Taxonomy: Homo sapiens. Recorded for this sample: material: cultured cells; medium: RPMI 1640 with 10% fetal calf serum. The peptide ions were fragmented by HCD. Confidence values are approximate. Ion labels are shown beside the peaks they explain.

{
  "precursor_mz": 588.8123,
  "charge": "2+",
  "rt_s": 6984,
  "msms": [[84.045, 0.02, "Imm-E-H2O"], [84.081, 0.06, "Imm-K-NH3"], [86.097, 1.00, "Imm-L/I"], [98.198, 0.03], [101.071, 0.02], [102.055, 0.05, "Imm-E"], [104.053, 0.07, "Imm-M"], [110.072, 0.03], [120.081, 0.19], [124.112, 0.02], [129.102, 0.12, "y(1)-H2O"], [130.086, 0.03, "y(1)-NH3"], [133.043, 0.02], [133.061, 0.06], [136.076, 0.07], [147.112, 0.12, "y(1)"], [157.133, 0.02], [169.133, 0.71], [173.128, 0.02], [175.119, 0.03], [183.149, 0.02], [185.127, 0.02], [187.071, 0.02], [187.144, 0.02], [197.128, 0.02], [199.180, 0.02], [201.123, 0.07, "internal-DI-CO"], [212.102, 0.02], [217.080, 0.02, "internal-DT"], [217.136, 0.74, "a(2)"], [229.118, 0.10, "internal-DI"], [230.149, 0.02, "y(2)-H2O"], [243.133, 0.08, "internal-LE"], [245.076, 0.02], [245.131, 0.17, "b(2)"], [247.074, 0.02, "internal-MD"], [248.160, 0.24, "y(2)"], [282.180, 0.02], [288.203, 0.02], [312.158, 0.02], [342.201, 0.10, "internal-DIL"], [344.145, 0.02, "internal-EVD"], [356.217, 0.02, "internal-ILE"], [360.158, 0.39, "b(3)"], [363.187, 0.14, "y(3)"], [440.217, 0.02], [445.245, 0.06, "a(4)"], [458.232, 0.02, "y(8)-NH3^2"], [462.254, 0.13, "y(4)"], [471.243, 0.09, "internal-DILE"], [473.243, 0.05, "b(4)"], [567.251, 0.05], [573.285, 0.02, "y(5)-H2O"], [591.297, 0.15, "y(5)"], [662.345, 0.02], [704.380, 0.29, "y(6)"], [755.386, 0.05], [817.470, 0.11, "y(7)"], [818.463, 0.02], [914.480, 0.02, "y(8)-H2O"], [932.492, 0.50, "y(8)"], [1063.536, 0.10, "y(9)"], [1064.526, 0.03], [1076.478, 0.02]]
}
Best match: LMDILEVDTK
Assignment confidence: confident
Bond coverage: 9 of 9; Protein: Delta(24)-sterol reductase (DHCR24, Q15392); Organism: Homo sapiens; Measured neutral mass: 1175.610 Da; Residues whose order the peaks leave open: none